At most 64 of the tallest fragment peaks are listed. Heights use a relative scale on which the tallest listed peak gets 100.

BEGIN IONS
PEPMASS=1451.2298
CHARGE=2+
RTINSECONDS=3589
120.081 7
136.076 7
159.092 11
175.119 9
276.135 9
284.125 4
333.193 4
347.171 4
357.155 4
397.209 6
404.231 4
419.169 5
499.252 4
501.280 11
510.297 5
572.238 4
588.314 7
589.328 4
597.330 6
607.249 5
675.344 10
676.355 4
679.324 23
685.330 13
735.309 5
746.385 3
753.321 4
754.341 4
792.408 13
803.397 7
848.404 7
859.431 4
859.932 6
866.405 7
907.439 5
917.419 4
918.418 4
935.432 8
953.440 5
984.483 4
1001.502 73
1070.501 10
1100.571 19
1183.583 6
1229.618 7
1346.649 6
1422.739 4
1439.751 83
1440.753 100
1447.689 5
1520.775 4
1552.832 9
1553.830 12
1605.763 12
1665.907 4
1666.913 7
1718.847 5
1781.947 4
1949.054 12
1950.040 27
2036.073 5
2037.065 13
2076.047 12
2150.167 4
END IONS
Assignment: YSWTSQLSPADLIPLEVPTGASSPTQR
Posterior probability: 0.90
Molecular formula: C129H201N33O43 | Calculated mass: 2900.4556 Da | Error: -3.6 ppm | Bond coverage: 16 of 26 | Neutral mass: 2900.445 Da
Assigned peaks: 136.08 is immonium Y | 159.09 is immonium W | 175.12 is y1 | 284.13 is int. PAD | 397.21 is int. PADL | 404.23 is y3 | 419.17 is b3-H2O | 501.28 is y4 | 510.30 is int. PADLI | 588.31 is y5 | 607.25 is b5-H2O | 675.34 is y6 | 735.31 is b6-H2O | 746.39 is y7 | 753.32 is b6 | 803.40 is y8 | 848.40 is b7-H2O | 866.41 is b7 | 935.43 is b8-H2O | 953.44 is b8 | 984.48 is y10-NH3 | 1001.50 is y10 | 1100.57 is y11 | 1229.62 is y12 | 1422.74 is y14-NH3 | 1439.75 is y14 | 1440.75 is y14 isotope | 1552.83 is y15 | 1553.83 is y15 isotope | 1665.91 is y16 | 1666.91 is y16 isotope | 1949.05 is y19 | 2036.07 is y20

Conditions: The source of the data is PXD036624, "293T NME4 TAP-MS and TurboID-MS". Biological source: Homo sapiens. HEK293T cells stably expressing NME4 fused to an SFB triple tag or to TurboID were used. Interacting proteins were identified by tandem affinity purification-MS or by proximity biotinylation-MS, with two runs each. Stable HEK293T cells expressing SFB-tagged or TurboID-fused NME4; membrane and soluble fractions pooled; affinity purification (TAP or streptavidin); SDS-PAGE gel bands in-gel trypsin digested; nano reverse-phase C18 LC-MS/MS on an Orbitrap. The sample: strain: HEK293T; material: cells; treatment: bait: NME4. Proteolysis was carried out with trypsin. Instrument and fragmentation method: Q Exactive HF, HCD.